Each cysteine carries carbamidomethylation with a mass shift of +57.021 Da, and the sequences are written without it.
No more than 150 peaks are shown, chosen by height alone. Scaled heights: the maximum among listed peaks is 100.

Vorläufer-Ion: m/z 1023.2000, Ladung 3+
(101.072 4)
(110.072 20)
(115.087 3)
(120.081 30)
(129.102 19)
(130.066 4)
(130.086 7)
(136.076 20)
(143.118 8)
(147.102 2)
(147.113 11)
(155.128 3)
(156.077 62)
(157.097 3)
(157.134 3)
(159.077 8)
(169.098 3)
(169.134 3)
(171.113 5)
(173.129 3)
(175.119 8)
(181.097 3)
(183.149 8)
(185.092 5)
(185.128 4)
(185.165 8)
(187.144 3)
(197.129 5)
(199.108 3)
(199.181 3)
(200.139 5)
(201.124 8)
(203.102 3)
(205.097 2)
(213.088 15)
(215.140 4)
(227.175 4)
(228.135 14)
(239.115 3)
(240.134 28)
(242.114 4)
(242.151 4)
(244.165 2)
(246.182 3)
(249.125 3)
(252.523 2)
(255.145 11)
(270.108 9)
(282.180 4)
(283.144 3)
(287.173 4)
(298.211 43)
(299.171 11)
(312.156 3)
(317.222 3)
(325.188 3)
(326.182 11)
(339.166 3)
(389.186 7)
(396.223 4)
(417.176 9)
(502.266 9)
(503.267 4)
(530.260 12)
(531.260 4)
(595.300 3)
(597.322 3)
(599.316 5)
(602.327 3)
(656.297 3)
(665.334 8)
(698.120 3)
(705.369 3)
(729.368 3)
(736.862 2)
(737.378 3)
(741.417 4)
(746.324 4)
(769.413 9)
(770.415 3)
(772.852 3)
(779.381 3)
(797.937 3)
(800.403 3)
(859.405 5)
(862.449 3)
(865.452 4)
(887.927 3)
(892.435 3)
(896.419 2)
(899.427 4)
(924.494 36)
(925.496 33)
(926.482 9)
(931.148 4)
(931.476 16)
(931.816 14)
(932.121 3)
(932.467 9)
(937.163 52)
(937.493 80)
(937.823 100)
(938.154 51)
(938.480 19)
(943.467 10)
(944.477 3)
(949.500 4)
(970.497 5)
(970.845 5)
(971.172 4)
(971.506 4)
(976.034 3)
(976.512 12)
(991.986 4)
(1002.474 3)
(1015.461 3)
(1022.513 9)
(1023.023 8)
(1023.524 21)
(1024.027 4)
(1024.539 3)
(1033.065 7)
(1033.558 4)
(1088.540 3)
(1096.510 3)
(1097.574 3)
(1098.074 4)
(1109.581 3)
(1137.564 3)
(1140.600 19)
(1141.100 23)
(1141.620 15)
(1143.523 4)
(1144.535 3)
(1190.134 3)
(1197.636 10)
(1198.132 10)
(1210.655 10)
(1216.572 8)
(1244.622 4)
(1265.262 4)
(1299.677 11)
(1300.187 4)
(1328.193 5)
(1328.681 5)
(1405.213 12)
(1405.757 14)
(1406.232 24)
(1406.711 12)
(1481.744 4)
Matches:
- ASVPDGFLSELTQQLAQ[Deamidated]ATGKPPQYIAVH - 50%
- ASVPDGFLSELTQQ[Deamidated]LAQATGKPPQYIAVH - 20%
- ASVPDGFLSELTQ[Deamidated]QLAQATGKPPQYIAVH - 15%
- anything else - 15%
Measured neutral mass: 3066.578 Da
Fragment assignments (best match): y1+ 156.077; y2+ 255.145; y3+ 326.182; y5+ 602.327; y8+ 924.494; y11+ 1210.655; y15++ 797.937; y18++ 976.512; y19++ 1033.065; y20++ 1097.574; y22++ 1197.636; y24++ 1299.677; b2+ 159.077; y11-NH3++ 597.322; b3-H2O+ 240.134; b7-H2O+ 656.297; internal PDG 270.108; internal TGK 287.173; internal VPD 312.156; internal PDGF 417.176; internal PQYI 502.266; internal PDGFL 530.260; internal PPQYI 599.316; Imm-Q 101.072; Imm-H 110.072; Imm-F 120.081; Imm-Y 136.076; internal PQYI isotope 503.267; internal PDGFL isotope 531.260; y8+ isotope 925.496; y19++ isotope 1033.558; y20++ isotope 1098.074; y22++ isotope 1198.132; y24++ isotope 1300.187

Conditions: Sample: Homo sapiens. Recorded for this sample: material: prostate tissue, FFPE radical prostatectomy; method: Super-SILAC spike-in standard, Q Exactive; extract: whole cell protein extract, FASP digest, SAX fractionation. Precursors were fragmented using HCD.